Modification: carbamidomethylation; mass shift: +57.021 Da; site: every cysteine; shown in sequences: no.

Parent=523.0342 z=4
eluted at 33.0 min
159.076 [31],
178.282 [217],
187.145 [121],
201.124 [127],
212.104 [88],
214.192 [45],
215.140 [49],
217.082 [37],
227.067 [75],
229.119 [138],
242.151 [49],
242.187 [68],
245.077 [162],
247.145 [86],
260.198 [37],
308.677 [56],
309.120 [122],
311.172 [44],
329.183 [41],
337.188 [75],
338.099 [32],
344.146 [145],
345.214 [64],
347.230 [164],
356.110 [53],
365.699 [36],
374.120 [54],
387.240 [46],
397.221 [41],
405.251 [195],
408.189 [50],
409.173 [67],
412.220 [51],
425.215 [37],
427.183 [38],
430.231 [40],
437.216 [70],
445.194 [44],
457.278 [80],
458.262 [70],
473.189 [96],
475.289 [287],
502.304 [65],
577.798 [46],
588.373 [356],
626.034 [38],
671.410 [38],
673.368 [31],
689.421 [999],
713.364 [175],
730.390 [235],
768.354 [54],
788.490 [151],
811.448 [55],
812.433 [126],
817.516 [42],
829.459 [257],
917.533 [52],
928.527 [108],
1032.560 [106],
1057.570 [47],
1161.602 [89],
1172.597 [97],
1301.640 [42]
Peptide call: KLYPNGGVVEDEVTLQSIK (0.99)
Modified residues: none | Monoisotopic mass: 2088.1103 Da | Mass error: -1.2 ppm | Intensity explained: 86% | Bond coverage: 16 of 18
Identified fragments: internal-TL-CO at 187.145, internal-VT at 201.124, internal-PN at 212.104, a2 at 214.192, internal-TL at 215.140, internal-ED-CO at 217.082, internal-ED-H2O at 227.067, internal-VE at 229.119, internal-LQ at 242.151, b2 at 242.187, internal-ED at 245.077, y2 at 260.198, b5^2+ at 308.677, internal-LQS-H2O at 311.172, internal-LQS at 329.183, b6^2+ at 337.188, internal-VED at 344.146, y6^2+ at 345.214, y3 at 347.230, internal-EDE-H2O at 356.110, b7^2+ at 365.699, internal-EDE at 374.120, b3-H2O at 387.240, b3 at 405.251, internal-PNGGV at 425.215, internal-TLQS at 430.231, internal-DEVT at 445.194, y4-H2O at 457.278, y4-NH3 at 458.262, internal-VEDE at 473.189, y4 at 475.289, b4 at 502.304, b11-H2O^2+ at 577.798, y5 at 588.373, y6-H2O at 671.410, b6 at 673.368, y6 at 689.421, b7-NH3 at 713.364, b7 at 730.390, y7 at 788.490, b8-H2O at 811.448, b8-NH3 at 812.433, b8 at 829.459, y8 at 917.533, b9 at 928.527, y9 at 1032.560, b10 at 1057.570, y10 at 1161.602, b11 at 1172.597, b12 at 1301.640

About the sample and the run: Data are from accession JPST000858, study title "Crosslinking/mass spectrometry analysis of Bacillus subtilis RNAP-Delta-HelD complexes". Crosslinking mass spectrometry was used to probe how binding of the delta subunit and HelD reshapes Bacillus subtilis RNA polymerase. RNAP purified from a helD/rpoE deletion strain was assembled alone, with delta, with HelD, or with both. Each complex was crosslinked with sulfo-SDA and analysed unfractionated and as size-exclusion fractions enriched for crosslinked peptides. Sulfo-SDA photo-crosslinking, SDS-PAGE band excision, in-gel digestion, StageTip desalting; 10% injected directly, 90% SEC-fractionated (Superdex Peptide); C18 nanoLC, Orbitrap Fusion Lumos DDA, HCD, charge 3-7+. Sample conditions: organism: Bacillus subtilis; material: purified RNA polymerase complex; genotype: RNAP from helD and rpoE (delta) deletion strain; treatment: delta and HelD added; extract: SEC-enriched crosslinked peptides; fraction: SEC fraction 7. Digested with trypsin. Mass spectrometer used: Orbitrap Fusion Lumos.